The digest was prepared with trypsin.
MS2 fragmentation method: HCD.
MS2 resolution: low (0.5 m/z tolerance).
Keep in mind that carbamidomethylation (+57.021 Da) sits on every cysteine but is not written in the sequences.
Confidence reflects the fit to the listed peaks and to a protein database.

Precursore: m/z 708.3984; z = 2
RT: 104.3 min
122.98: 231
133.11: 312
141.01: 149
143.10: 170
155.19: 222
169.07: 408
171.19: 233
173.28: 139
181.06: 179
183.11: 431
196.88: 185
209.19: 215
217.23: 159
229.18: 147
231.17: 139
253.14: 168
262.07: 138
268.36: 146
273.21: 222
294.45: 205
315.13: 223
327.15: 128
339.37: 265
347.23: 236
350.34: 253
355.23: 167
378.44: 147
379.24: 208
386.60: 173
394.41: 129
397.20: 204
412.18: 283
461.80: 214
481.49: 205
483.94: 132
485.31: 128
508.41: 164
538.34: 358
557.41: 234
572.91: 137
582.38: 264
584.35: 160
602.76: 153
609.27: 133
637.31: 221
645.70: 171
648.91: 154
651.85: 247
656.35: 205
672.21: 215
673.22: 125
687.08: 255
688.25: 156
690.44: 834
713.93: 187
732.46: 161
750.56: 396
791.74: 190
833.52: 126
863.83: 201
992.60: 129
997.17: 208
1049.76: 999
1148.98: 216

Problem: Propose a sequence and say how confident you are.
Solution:
#1 LGPVGELLVFESR, secure

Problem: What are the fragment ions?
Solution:
  262.07 y2
  538.34 y4
  637.31 y5
  750.56 y6
  992.60 y8
  1049.76 y9
  171.19 b2
  268.36 b3
  732.46 y6-H2O
  143.10 a2
  339.37 a4

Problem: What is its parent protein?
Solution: Pyrrolo-quinoline quinone repeat domain-containing protein (DR_0766, Q9RWA3), residues 369 to 381.

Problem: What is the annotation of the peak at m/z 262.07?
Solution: m/z 262.07 = y2; the last 2 residues (SR), charge 1+.